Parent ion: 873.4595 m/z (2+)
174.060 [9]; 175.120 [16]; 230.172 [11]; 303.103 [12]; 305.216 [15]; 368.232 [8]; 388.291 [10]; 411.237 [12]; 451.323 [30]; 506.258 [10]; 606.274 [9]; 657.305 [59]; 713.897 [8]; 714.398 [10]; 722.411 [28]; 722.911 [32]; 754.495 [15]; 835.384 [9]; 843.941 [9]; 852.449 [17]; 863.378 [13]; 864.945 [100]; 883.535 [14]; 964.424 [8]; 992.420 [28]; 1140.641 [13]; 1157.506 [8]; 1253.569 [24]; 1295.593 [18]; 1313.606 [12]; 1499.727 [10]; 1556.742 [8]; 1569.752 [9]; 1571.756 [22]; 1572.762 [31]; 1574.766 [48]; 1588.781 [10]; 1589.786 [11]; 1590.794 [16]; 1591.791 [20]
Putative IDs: {"[Acetyl]-MEFRQEEFRK[TMTpro]": 0.99}
Formula: C71[13C]7H121N19[15N]2O22S; Mass error: +8.8 ppm; Share of listed intensity explained: 49%; Bonds covered: 6 of 9; Protein's organism: Mus musculus; Precursor neutral mass: 1744.904 Da
Peak identities: 864.945 -> parent-NH3^2 | 722.911 -> y8^2+i | 451.323 -> y1 | 722.411 -> y8^2 | 992.420 -> b7 | 1295.593 -> b9 | 754.495 -> y3 | 305.216 -> cleaved tag | 883.535 -> y4 | 863.378 -> b6 | 1140.641 -> y6 | 303.103 -> b2 | 714.398 -> y8-NH3^2+i | 606.274 -> b4 | 174.060 -> b1 | 835.384 -> a6 | 964.424 -> a7 | 713.897 -> y8-NH3^2

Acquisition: The analysed material came from Mus musculus. Recorded for this sample: run type: fraction series; material: cerebellum; fraction: 54. The sample was digested using trypsin. Data were collected with HCD fragmentation on Orbitrap Exploris 480.